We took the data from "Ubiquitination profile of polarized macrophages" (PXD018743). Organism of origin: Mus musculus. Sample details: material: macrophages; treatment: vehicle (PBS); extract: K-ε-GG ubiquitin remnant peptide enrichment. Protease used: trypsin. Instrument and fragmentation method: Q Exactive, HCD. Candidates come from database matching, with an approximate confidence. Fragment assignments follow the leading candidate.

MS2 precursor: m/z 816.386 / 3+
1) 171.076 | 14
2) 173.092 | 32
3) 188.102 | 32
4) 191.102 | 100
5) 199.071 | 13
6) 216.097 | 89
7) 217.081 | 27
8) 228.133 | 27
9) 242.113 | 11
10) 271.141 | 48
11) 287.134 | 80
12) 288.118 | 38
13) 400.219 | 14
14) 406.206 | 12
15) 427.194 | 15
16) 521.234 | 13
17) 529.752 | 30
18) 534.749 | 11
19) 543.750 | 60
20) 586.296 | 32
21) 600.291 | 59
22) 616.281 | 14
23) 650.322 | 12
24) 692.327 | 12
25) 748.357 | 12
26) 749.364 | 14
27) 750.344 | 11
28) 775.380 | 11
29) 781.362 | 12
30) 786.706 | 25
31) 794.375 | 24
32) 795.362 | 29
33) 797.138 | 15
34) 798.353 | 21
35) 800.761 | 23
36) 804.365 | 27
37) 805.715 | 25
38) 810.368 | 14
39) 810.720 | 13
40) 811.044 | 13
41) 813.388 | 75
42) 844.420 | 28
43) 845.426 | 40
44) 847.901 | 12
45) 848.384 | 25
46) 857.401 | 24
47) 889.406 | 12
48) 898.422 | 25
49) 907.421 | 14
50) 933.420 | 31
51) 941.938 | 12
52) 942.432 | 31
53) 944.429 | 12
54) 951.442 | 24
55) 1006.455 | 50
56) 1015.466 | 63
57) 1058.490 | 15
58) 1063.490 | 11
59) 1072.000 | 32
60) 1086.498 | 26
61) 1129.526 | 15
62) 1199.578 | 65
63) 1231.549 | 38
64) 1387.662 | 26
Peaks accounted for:
191.10 → y2
406.21 → b2
521.23 → b3
748.36 → b5
1086.50 → b8
543.75 → b8^2+
1199.58 → b9
600.29 → b9^2+
692.33 → b11^2+
749.36 → b12^2+
813.39 → b13^2+
907.42 → b15^2+
1015.47 → b17^2+
1072.00 → b18^2+
173.09 → y2-18
287.13 → y3-18
288.12 → y3-17
400.22 → y4-18
616.28 → y6-18
804.37 → y8-18
933.42 → y9-17
1231.55 → y12-17
534.75 → b8-18^2+
847.90 → b14-18^2+
848.38 → b14-17^2+
898.42 → b15-18^2+
941.94 → b16-18^2+
942.43 → b16-17^2+
1006.46 → b17-18^2+
1063.49 → b18-17^2+
810.37 → p-18^3+
810.72 → p-17^3+
188.10 → int QS-28
199.07 → int SE-18
216.10 → int QS
217.08 → int SE
228.13 → int NL
427.19 → int PSNQ
Peptide call: YK[+114.0429]DNLNSHLPSNQSTSELNTA
Match confidence: confident, 99%
Modifications: a diglycine remnant of ubiquitin on K2
Formula: C101H159N31O40
Matched intensity: 69%
Cleavages seen: 12 of 20
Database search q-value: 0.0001
Protein match: Cyclin-dependent kinase 6 (Cdk6, Q64261)
Position in protein: 306-326
Protein's organism: Mus musculus